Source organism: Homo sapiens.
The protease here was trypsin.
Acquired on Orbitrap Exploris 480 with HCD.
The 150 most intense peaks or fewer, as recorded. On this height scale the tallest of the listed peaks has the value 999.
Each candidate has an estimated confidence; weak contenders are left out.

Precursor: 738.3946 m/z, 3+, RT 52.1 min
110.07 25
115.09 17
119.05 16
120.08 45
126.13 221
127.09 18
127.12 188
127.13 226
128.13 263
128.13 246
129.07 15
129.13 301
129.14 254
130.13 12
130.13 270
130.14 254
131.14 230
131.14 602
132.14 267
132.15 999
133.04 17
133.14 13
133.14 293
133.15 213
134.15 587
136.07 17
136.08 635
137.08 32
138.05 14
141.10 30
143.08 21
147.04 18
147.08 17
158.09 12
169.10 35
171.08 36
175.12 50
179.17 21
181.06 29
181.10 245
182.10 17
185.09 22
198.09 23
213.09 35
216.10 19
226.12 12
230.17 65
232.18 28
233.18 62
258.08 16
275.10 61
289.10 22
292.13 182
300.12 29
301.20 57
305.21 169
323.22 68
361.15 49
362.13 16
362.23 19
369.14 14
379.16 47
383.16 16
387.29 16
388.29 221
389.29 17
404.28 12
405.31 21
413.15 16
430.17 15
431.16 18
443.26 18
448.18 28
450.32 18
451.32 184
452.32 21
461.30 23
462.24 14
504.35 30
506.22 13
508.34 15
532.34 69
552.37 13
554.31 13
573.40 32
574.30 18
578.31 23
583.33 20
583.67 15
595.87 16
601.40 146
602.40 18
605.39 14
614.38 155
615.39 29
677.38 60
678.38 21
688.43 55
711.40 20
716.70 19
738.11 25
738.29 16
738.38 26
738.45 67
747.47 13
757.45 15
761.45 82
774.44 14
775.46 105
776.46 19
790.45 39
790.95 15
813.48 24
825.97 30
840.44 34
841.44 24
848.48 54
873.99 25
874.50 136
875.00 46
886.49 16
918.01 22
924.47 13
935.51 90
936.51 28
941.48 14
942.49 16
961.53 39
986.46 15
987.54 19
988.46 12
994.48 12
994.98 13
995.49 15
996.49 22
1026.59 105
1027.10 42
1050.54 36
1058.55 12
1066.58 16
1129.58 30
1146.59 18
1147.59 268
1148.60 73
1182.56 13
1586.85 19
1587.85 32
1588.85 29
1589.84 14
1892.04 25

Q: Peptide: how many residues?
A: The peptide has 14 residues.

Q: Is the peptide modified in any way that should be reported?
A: Yes. Mods: a TMTpro tag on K7 and a TMTpro tag on K14.

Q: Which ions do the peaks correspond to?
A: 451.32 y1 +K[TMTpro], 614.38 y2 +Y, 761.45 y3 +F, 848.48 y4 +S, 935.51 y5 +S, 1050.54 y6 +D, 1147.59 y7 +P, 574.30 y7++, 790.45 y8++ +K[TMTpro], 825.97 y9++ +A, 874.50 y10++ +P, 918.01 y11++ +S, 961.53 y12++ +S, 292.13 b2 +YQ, 379.16 b3 +S, 1066.58 b7, 1129.58 y7-H2O, 275.10 b2-NH3, 361.15 b3-H2O, 362.13 b3-NH3, 448.18 b4-H2O, 141.10 int(PA-CO), 169.10 int(PA), 185.09 int(SP), 198.09 int(QS-H2O), 213.09 int(PD), 216.10 int(QS), 300.12 int(PDS), 504.35 int(AK[TMTpro]), 601.40 int(PAK[TMTpro]), 688.43 int(SPAK[TMTpro]), 813.48 int(PAK[TMTpro]PD), 120.08 imm(F), 136.08 imm(Y), 305.21 intact tag, 126.13 tag reporter, 127.12 tag reporter, 127.13 tag reporter, 128.13 tag reporter, 128.13 tag reporter, 129.13 tag reporter, 129.14 tag reporter, 130.13 tag reporter, 130.13 tag reporter, 130.14 tag reporter, 131.14 tag reporter, 131.14 tag reporter, 132.14 tag reporter, 132.15 tag reporter, 133.14 tag reporter, 133.14 tag reporter, 133.15 tag reporter, 134.15 tag reporter, 137.08 imm(Y) isotope, 452.32 y1 isotope, 602.40 int(PAK[TMTpro]) isotope, 615.39 y2 isotope, 790.95 y8++ isotope, 875.00 y10++ isotope, 936.51 y5 isotope, 1148.60 y7 isotope

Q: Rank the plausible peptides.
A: YQSSPAK[TMTpro]PDSSFYK[TMTpro]
How sure: high

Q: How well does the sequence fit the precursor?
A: Computed m/z 738.3960, giving -1.9 ppm error.

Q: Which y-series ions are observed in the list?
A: y1, y2, y3, y4, y5, y6, y7, y8, y9, y10, y11 and y12.

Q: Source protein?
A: Band 3 anion transport protein (SLC4A1, P02730), residues 347 to 360.